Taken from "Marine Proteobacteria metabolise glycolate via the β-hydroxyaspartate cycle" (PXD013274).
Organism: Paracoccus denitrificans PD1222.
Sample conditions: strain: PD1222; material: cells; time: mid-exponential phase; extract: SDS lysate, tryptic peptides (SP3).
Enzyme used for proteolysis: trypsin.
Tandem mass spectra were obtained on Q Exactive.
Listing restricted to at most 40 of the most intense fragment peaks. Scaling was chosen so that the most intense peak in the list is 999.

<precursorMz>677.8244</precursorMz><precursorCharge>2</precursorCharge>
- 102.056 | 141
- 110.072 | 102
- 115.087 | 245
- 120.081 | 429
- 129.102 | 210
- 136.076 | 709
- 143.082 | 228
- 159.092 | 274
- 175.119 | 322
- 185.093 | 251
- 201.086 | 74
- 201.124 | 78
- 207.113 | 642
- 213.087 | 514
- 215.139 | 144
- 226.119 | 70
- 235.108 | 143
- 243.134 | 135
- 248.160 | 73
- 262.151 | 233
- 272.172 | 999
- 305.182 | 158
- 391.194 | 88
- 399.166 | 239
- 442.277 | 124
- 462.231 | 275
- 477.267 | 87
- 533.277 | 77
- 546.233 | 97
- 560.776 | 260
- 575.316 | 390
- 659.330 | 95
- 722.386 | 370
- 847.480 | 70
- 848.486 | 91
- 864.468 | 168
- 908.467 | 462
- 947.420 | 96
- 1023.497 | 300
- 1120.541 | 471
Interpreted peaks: 175.119 = y1; 262.151 = y2; 391.194 = y3; 462.231 = y4; 575.316 = y5; 722.386 = y6; 908.467 = y7; 1023.497 = y8; 1120.541 = y9; 560.776 = y9(2+); 235.108 = b2; 207.113 = a2; 185.093 = internal PD-CO; 201.086 = internal AE; 213.087 = internal PD; 399.166 = internal PDW; 546.233 = internal PDWF; 102.056 = Imm-E; 120.081 = Imm-F; 136.076 = Imm-Y; 159.092 = Imm-W
Peptide matches:
1. AYPDWFLAESR (0.99)
Modified residues: none
Chemical formula: C64H87N15O18
Theoretical neutral mass: 1353.6354 Da
Precursor error: -0.8 ppm
Share of listed intensity explained: 67%
Bonds covered: 9 of 10
From protein: N-formylglutamate amidohydrolase (Pden_0056, A1AY29)
Protein positions: 30-40
Measured neutral mass: 1353.634 Da
Residues the ladder does not order: A1-Y2